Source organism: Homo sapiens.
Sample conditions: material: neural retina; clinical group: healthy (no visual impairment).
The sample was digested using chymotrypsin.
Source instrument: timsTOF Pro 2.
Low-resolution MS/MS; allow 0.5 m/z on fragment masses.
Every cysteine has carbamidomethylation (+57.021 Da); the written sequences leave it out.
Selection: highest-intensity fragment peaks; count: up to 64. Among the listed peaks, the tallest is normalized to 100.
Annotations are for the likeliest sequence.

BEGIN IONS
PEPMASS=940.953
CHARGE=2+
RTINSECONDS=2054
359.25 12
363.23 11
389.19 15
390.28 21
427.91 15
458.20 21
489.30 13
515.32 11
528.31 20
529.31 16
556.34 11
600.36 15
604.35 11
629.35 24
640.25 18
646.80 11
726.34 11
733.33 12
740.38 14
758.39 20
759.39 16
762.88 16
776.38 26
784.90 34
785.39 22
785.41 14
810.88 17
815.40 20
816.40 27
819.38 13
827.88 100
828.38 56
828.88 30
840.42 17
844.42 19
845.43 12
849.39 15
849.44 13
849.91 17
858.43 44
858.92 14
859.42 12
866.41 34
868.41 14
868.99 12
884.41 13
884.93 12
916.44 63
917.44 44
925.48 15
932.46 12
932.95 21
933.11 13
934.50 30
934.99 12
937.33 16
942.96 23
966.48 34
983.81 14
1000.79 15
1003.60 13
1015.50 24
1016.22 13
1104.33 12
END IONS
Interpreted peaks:
528.31 → y4
629.35 → y5
758.39 → y6
815.40 → y7
916.44 → y8
1015.50 → y9
827.88 → y15(2+)
884.41 → y16(2+)
390.28 → b3
866.41 → b8
784.90 → b15(2+)
858.43 → b16(2+)
740.38 → y6-H2O
849.39 → b8-NH3
917.44 → y8+i
Top candidate: ILYGSSNMVTGETKSFF
Confidence: confident
Chemical formula: C85H129N19O27S
Calculated monoisotopic mass: 1879.9026 Da
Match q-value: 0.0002
Source protein: Synaptic vesicle membrane protein VAT-1 homolog-like (VAT1L, Q9HCJ6)
Residues: 273-289
Order not fixed by the main ion series: G4-M8, K14-S15